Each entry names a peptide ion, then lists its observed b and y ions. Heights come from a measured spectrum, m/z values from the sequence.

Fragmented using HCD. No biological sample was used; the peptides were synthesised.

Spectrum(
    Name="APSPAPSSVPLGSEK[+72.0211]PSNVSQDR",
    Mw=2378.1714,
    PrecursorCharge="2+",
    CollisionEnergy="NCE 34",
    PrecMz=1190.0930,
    msms=[(169.097, 10, "b2"), (175.119, 17, "y1"), (256.129, 12, "b3"), (353.182, 31, "b4"), (424.219, 10, "b5"), (505.237, 7, "y4"), (521.272, 9, "b6"), (608.304, 6, "b7"), (793.394, 7, "y14++"), (794.404, 7, "b9"), (902.433, 34, "y8"), (978.487, 8, "y18++"), (1062.532, 4, "y20++"), (1102.549, 11, "y9"), (1318.623, 5, "y11"), (1375.645, 17, "y12"), (1488.729, 3, "y13"), (1585.782, 100, "y14"), (1955.967, 9, "y18")]
)

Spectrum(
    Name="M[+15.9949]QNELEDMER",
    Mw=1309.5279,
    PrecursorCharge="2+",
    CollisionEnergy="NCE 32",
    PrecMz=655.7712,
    msms=[(175.119, 36, "y1"), (276.101, 37, "b2"), (304.162, 10, "y2"), (390.144, 14, "b3"), (435.202, 32, "y3"), (519.187, 19, "b4"), (550.229, 51, "y4"), (679.272, 71, "y5"), (792.356, 67, "y6"), (921.398, 43, "y7"), (1035.441, 100, "y8"), (1163.500, 8, "y9")]
)

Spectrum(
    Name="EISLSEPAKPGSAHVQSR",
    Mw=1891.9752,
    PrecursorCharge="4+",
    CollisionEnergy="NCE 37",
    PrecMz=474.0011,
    msms=[(175.119, 5, "y1"), (243.134, 5, "b2"), (262.151, 4, "y2"), (313.498, 2, "y9+++"), (313.672, 11, "y5++"), (330.166, 1, "b3"), (349.191, 2, "y6++"), (356.197, 2, "y10+++"), (390.210, 19, "y3"), (392.707, 5, "y7++"), (412.227, 44, "y12+++"), (421.217, 10, "y8++"), (469.744, 85, "y9++"), (484.251, 2, "y14+++"), (489.278, 25, "y4"), (521.946, 1, "y15+++"), (533.791, 28, "y10++"), (569.310, 7, "y11++"), (617.836, 33, "y12++"), (626.337, 13, "y5"), (682.357, 1, "y13++"), (697.374, 5, "y6"), (725.873, 6, "y14++"), (784.406, 5, "y7"), (841.427, 11, "y8"), (938.480, 100, "y9"), (1066.575, 3, "y10"), (1137.612, 2, "y11"), (1234.665, 1, "y12")]
)

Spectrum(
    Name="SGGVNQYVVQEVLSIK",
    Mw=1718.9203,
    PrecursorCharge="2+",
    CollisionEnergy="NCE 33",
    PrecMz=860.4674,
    msms=[(145.061, 11, "b2"), (147.113, 27, "y1"), (202.082, 71, "b3"), (260.197, 17, "y2"), (301.151, 32, "b4"), (347.229, 53, "y3"), (415.194, 26, "b5"), (460.313, 57, "y4"), (543.252, 19, "b6"), (559.381, 30, "y5"), (688.424, 25, "y6"), (706.315, 11, "b7"), (805.384, 8, "b8"), (816.483, 52, "y7"), (904.452, 3, "b9"), (915.551, 100, "y8"), (1014.619, 91, "y9"), (1161.553, 5, "b11"), (1177.683, 84, "y10"), (1305.741, 22, "y11"), (1419.784, 28, "y12")]
)

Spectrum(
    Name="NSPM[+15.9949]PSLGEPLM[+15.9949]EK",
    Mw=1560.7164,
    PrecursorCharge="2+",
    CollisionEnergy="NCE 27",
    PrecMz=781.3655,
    msms=[(202.082, 2, "b2"), (276.155, 2, "y2"), (299.135, 2, "b3"), (423.191, 3, "y3"), (446.170, 6, "b4"), (558.784, 7, "y10++"), (632.302, 4, "y11++"), (633.328, 16, "y5"), (680.828, 100, "y12++"), (724.344, 7, "y13++"), (743.339, 1, "b7"), (762.370, 2, "y6"), (819.392, 13, "y7"), (929.403, 1, "b9"), (932.476, 4, "y8"), (1019.508, 3, "y9"), (1116.561, 56, "y10"), (1263.596, 3, "y11"), (1360.649, 3, "y12")]
)

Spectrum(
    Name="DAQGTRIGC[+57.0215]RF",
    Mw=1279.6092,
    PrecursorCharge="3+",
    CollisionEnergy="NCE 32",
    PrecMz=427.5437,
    msms=[(166.086, 22, "y1"), (187.071, 18, "b2"), (315.130, 2, "b3"), (322.187, 2, "y2"), (404.716, 5, "y6++"), (455.240, 9, "y7++"), (483.751, 100, "y8++"), (547.780, 79, "y9++"), (583.298, 7, "y10++"), (652.324, 8, "y5")]
)

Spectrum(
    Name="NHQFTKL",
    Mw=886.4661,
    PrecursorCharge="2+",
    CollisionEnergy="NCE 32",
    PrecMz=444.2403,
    msms=[(132.102, 19, "y1"), (252.109, 100, "b2"), (260.197, 28, "y2"), (314.646, 2, "b5++"), (361.245, 9, "y3"), (380.168, 47, "b3"), (387.219, 22, "y6++"), (508.313, 8, "y4"), (527.236, 27, "b4"), (628.284, 18, "b5"), (636.372, 12, "y5"), (756.379, 4, "b6"), (773.430, 3, "y6")]
)

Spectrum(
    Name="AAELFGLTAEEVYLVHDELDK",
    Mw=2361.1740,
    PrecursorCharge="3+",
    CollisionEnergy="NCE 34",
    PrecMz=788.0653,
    msms=[(143.081, 79, "b2"), (147.113, 34, "y1"), (262.140, 12, "y2"), (272.124, 100, "b3"), (375.224, 14, "y3"), (385.208, 13, "b4"), (504.266, 13, "y4"), (619.293, 16, "y5"), (756.352, 45, "y6"), (830.907, 11, "y14++"), (855.421, 50, "y7"), (968.505, 33, "y8"), (1131.568, 60, "y9"), (1230.636, 20, "y10"), (1231.620, 16, "b12"), (1359.679, 13, "y11"), (1488.722, 25, "y12")]
)